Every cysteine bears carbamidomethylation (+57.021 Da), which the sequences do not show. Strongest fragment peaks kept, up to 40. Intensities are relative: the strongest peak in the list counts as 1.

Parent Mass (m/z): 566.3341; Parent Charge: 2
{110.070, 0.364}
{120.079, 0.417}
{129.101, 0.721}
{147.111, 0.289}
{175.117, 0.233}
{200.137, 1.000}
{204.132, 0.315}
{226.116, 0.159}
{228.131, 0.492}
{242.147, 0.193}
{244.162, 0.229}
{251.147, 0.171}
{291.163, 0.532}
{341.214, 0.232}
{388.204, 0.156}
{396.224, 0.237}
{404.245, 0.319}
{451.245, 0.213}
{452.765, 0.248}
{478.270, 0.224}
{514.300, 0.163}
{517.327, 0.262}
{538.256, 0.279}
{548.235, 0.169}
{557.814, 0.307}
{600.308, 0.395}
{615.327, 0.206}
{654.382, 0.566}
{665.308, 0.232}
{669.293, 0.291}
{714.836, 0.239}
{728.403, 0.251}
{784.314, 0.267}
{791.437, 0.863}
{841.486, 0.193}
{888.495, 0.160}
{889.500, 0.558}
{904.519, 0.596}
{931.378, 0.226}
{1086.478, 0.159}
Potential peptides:
#1 NLLHHILSGK (high, 99%)
Formula: C51H86N16O13
Calculated mass: 1130.6560 Da
Backbone bonds with an ion: 8 of 9
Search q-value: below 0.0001
Neutral mass: 1130.654 Da
Peak annotations: 147.111 y1; 204.132 y2; 291.163 y3; 404.245 y4; 517.327 y5; 654.382 y6; 791.437 y7; 396.224 y7²⁺; 904.519 y8; 452.765 y8²⁺; 228.131 b2; 341.214 b3; 478.270 b4; 615.327 b5; 728.403 b6; 841.486 b7; 129.101 y1-H2O; 200.137 a2; 557.814 precursor-NH3²⁺; 251.147 int LH; 388.204 int LHH; 110.070 immonium H

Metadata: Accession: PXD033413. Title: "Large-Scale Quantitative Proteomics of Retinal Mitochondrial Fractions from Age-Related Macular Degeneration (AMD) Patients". The specimen is from Homo sapiens. Experimental condition: material: retinal pigment epithelium, organelle-enriched fraction; clinical group: early AMD (Minnesota Grading System stage 2). Digestion enzyme: trypsin. The mass spectrometer was Orbitrap Fusion Lumos.